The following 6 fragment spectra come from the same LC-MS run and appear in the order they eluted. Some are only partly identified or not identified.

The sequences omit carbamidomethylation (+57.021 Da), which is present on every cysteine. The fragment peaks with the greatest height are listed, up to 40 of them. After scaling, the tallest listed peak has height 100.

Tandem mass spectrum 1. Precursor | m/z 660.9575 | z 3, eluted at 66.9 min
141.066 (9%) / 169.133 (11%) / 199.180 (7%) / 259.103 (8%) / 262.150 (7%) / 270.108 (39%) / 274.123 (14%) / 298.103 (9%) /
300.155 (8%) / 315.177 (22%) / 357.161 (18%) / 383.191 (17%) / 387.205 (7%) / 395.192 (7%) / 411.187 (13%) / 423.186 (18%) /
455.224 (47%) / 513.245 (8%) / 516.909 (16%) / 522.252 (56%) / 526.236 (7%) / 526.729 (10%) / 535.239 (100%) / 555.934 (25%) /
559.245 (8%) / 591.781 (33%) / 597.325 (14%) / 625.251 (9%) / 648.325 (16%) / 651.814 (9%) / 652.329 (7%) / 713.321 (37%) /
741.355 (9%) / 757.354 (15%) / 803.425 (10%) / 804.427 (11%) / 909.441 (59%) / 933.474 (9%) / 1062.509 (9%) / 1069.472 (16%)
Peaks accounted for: no assignments
Putative IDs: no confident match

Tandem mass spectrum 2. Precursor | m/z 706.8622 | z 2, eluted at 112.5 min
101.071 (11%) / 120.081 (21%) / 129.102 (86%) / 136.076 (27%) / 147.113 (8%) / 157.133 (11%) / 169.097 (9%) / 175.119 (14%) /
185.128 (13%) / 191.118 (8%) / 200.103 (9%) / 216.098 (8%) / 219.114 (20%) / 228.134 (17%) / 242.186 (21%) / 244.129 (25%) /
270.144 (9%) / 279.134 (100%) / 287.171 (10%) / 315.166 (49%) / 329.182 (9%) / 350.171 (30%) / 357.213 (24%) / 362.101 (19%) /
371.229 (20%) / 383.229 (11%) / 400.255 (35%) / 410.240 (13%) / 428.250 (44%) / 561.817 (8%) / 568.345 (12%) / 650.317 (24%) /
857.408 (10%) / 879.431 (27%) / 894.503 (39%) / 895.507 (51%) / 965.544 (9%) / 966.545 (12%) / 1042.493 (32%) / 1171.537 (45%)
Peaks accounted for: 175.12 (y1 +R); 879.43 (y8); 1042.49 (y9 +Y); 1171.54 (y10 +E); 650.32 (y11²⁺ +K); 242.19 (b2 +LK); 371.23 (b3 +E); 329.18 (int ISQ); 101.07 (Imm-Q); 120.08 (Imm-F); 136.08 (Imm-Y)
Putative IDs:
1. LKEYGGDISQFR	0.90

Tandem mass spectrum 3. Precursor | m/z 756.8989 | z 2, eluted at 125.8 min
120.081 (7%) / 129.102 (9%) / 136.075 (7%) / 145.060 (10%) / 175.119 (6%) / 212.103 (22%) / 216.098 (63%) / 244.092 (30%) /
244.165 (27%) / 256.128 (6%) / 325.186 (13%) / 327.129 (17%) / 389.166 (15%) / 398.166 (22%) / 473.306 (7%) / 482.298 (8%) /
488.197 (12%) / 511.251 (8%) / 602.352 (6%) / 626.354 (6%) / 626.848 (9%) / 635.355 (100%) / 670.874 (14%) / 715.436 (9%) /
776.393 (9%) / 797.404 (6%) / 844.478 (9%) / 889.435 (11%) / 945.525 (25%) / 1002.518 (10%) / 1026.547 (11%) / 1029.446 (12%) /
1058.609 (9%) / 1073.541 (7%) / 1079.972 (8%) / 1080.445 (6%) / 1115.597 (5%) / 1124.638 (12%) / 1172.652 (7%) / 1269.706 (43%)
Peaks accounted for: no assignments
Putative IDs: no reliable match

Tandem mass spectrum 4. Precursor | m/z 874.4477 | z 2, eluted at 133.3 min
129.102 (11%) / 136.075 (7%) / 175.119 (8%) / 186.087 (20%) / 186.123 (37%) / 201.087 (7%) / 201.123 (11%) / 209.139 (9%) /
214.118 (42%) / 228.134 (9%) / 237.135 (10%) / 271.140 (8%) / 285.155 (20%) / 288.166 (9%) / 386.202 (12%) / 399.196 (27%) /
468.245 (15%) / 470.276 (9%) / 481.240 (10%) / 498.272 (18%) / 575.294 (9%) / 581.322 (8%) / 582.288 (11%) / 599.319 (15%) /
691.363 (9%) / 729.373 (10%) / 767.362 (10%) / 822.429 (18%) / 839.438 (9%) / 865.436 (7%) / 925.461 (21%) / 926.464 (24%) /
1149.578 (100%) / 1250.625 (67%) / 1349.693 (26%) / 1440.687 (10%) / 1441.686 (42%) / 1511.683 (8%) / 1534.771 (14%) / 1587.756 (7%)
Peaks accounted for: no assignments
Putative IDs: not identified

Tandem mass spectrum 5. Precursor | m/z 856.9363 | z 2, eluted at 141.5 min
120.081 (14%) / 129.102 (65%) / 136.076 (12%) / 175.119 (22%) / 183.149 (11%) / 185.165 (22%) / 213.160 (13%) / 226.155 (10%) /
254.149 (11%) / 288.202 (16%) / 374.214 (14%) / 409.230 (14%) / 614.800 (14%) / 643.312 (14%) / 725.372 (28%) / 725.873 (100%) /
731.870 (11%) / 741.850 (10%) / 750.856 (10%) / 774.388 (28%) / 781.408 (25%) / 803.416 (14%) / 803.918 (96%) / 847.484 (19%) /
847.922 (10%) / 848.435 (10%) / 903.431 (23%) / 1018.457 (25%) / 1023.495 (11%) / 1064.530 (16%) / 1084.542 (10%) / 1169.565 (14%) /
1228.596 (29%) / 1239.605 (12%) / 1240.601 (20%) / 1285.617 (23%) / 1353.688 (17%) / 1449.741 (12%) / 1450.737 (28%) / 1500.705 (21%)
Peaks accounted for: no assignments
Putative IDs: no reliable match

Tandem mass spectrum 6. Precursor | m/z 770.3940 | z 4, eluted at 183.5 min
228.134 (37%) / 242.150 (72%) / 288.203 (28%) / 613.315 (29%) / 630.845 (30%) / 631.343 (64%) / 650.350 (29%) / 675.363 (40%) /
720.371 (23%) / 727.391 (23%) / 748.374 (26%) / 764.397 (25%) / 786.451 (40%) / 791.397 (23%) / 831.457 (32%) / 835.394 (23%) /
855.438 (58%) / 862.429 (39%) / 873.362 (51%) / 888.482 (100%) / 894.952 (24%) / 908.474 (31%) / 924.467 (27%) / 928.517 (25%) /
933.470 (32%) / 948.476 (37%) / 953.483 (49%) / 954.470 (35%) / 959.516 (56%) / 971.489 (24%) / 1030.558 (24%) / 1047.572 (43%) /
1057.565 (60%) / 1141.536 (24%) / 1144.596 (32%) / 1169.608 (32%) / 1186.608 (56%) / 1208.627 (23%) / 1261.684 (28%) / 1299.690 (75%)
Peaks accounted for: no assignments
Putative IDs: unassigned

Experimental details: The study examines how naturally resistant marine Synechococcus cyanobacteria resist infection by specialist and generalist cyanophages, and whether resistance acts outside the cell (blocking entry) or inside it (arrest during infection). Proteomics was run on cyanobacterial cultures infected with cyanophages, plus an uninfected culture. Sample conditions: organism: Synechococcus; treatment: cyanophage infection. Digestion protease: trypsin. Peptides were fragmented with HCD and the spectra were recorded on Q Exactive.